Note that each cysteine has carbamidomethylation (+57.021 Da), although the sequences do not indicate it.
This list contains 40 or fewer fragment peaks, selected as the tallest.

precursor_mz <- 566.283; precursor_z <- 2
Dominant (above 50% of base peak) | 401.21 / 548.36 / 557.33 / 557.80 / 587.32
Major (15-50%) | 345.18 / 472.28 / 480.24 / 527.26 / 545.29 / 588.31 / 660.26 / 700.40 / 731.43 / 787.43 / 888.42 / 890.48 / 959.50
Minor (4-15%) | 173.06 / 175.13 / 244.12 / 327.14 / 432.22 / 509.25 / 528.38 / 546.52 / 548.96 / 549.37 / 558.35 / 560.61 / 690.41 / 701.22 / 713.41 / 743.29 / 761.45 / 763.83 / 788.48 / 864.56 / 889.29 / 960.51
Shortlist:
#1 TAATSLDAPER | 0.99
PTMs: none
Chemical formula: C46H78N14O19
Theoretical neutral mass: 1130.5568 Da
From protein: carbonic anhydrase (AB1Y20_011988, A0AB34IPX0)
Protein positions: 139-149
Species: Prymnesium parvum
Residues the ladder does not order: T1-A2, P9-E10
Annotation:
m/z 557.33: parent-H2O²⁺
m/z 401.21: y3
m/z 587.32: y5
m/z 472.28: y4
m/z 787.43: y7
m/z 545.29: b6
m/z 959.50: y9
m/z 888.42: y8
m/z 731.43: b8
m/z 700.40: y6
m/z 588.31: y5+i
m/z 527.26: b6-H2O
m/z 345.18: b4
m/z 660.26: b7
m/z 480.24: y9²⁺
m/z 244.12: b3
m/z 960.51: y9+i
m/z 173.06: b2
m/z 713.41: b8-H2O
m/z 788.48: y7+i
m/z 889.29: y8+i
m/z 327.14: b4-H2O
m/z 175.13: y1
m/z 432.22: b5
m/z 701.22: y6+i

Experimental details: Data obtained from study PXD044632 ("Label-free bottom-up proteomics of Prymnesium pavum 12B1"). Sample from Prymnesium parvum. Experimental condition: strain: 12B1; material: lyophilized cell pellet; extract: tryptic peptides (urea/SDS lysate). Protein digestion was performed with trypsin. Spectra were acquired by CID fragmentation; the instrument was Orbitrap Fusion. Expect fragment mass errors of up to 0.5 m/z.